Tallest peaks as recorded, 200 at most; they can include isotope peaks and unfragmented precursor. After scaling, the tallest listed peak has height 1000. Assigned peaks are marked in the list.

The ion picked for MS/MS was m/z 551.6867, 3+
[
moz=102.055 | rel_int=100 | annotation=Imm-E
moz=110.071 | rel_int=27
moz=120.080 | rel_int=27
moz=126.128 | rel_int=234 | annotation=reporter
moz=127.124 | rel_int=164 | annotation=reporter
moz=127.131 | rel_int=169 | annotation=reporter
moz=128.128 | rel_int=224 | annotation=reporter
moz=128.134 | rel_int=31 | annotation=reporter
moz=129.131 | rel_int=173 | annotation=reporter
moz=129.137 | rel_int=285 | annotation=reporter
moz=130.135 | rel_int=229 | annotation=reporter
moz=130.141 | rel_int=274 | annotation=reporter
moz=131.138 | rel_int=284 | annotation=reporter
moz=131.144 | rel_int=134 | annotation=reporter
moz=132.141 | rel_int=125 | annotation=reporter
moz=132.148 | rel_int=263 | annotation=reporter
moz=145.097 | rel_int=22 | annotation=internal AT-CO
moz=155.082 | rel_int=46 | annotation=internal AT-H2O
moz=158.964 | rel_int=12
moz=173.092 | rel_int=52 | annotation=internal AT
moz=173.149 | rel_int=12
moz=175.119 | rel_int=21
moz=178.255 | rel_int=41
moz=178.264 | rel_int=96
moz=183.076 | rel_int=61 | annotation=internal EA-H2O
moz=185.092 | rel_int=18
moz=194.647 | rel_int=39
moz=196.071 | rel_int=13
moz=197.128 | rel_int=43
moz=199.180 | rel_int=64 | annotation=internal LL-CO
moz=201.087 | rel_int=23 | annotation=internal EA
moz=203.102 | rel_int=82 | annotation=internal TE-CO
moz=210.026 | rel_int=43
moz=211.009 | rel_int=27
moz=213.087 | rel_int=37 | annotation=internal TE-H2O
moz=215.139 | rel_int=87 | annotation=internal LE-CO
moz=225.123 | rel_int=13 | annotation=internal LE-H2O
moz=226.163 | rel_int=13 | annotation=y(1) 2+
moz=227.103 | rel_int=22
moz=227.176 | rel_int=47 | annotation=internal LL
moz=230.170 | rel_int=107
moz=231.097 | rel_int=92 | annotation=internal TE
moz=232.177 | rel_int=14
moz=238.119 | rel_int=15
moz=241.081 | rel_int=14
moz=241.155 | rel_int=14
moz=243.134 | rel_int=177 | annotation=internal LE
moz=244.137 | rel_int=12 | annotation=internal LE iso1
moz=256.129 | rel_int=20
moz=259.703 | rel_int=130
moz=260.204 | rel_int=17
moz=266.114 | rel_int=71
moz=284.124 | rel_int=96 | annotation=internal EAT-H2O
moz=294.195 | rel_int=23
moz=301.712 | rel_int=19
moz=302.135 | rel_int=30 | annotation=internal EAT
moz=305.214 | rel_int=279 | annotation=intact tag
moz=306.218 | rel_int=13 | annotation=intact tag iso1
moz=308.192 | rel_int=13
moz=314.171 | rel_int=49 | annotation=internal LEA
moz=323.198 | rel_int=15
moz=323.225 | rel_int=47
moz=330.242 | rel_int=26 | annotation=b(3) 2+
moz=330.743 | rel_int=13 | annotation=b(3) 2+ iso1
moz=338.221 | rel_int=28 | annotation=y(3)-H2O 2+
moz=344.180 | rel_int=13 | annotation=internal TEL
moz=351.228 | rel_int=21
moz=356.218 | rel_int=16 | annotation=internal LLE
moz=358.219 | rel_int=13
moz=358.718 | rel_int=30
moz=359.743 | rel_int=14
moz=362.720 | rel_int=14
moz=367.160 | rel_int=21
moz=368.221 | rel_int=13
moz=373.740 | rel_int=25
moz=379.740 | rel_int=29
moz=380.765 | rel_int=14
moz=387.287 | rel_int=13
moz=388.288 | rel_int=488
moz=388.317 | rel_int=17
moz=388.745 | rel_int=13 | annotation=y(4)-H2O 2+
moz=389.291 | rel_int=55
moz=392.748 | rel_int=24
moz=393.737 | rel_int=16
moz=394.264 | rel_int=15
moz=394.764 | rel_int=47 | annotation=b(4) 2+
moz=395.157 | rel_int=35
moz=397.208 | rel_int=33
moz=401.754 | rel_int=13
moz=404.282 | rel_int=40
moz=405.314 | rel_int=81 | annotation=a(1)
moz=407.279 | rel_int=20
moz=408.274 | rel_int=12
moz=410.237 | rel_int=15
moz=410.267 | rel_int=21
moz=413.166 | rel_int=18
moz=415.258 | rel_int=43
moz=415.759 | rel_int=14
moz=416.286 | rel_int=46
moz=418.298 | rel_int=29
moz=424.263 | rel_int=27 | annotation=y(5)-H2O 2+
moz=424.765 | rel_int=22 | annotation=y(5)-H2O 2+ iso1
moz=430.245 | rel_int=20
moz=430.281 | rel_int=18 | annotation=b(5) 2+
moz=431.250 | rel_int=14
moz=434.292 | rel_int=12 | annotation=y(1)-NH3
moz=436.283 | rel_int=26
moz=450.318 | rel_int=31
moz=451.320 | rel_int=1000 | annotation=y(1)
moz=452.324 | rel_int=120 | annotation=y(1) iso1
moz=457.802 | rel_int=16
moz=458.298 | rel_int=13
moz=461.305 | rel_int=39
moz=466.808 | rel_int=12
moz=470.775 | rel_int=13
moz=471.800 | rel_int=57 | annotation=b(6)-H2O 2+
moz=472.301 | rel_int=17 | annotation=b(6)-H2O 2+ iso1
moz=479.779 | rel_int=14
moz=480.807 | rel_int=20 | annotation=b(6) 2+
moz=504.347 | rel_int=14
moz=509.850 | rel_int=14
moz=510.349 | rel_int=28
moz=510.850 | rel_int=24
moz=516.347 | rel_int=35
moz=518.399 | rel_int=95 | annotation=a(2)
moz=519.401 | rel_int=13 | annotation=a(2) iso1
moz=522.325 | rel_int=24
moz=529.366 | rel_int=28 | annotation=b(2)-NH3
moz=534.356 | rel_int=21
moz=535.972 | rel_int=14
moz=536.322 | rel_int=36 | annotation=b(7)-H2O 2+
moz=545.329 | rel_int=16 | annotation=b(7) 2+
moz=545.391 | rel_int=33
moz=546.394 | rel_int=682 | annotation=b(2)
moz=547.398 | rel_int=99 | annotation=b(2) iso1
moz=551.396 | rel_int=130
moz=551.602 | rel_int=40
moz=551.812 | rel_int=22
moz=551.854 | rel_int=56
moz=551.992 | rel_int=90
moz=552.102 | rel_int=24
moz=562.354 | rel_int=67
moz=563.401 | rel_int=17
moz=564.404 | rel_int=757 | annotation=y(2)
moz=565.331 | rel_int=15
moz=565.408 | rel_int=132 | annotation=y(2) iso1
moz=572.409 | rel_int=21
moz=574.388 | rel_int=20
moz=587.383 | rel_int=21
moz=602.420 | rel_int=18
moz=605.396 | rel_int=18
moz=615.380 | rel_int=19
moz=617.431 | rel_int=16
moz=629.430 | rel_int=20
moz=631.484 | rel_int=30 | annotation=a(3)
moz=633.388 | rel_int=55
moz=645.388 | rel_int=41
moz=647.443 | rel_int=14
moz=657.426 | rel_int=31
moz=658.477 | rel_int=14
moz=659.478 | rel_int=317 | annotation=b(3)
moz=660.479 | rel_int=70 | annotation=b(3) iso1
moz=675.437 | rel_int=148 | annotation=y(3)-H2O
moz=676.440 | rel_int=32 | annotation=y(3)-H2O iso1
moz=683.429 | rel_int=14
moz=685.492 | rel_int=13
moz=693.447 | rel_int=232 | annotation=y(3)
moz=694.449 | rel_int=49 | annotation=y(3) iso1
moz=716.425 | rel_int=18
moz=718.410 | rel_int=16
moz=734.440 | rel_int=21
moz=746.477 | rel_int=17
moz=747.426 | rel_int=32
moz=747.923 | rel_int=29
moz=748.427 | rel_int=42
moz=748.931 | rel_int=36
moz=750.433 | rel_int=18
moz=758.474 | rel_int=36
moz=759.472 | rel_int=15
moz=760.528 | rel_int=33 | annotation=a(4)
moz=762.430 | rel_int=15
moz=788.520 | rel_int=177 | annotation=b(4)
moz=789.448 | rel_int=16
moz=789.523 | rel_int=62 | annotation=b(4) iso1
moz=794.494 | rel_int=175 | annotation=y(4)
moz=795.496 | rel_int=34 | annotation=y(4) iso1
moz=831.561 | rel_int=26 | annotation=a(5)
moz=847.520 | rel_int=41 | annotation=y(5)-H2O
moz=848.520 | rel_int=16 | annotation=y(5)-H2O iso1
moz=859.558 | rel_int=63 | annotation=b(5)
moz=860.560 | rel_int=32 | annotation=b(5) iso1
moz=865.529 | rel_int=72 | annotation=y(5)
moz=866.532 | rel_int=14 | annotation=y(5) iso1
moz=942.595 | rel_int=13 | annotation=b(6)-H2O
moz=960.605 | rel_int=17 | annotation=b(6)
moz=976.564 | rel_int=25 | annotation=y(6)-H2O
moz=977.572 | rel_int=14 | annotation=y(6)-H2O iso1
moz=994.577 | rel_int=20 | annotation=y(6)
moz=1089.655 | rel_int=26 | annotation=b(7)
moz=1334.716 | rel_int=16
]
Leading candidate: K(+304.21)LLEATELK(+304.21) (prob. 65%); alternatively (+304.21)-KLLEATELK(+304.21) (prob. 25%)
Too few site-determining ions to place the modification firmly.
Organism: Mus musculus
Observed mass: 1652.038 Da

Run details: The sample is from Mus musculus. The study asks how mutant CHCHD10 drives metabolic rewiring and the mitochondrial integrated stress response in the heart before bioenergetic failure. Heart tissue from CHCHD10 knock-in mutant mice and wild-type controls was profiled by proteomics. Recorded for this sample: material: heart. The protease used was trypsin. Peptides were fragmented with HCD and the spectra were recorded on Orbitrap Fusion Lumos.